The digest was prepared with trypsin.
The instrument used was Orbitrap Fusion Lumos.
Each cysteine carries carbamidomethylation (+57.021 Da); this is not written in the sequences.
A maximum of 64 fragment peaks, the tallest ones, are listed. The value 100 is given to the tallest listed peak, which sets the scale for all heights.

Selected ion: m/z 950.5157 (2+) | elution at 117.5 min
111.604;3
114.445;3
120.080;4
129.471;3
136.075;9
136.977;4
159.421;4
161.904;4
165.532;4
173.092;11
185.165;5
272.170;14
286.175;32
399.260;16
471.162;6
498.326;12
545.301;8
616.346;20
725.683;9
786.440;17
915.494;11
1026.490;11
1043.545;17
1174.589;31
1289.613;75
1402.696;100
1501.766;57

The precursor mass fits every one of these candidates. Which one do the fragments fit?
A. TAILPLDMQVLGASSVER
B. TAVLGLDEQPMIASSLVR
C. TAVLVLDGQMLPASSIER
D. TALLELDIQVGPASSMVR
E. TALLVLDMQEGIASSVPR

Candidate E, TALLVLDMQEGIASSVPR. Matched fragment ions of the b and y series: 4 for A, 1 for B, 1 for C, 4 for D and 14 for E.

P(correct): 99%
Peak labels: 272.170 y2 +PR, 545.301 y5 +SSV, 616.346 y6 +A, 786.440 y8 +GI, 915.494 y9 +E, 1043.545 y10 +Q, 1174.589 y11 +M, 1289.613 y12 +D, 1402.696 y13 +L, 1501.766 y14 +V, 173.092 b2 +TA, 286.175 b3 +L, 399.260 b4 +L, 498.326 b5 +V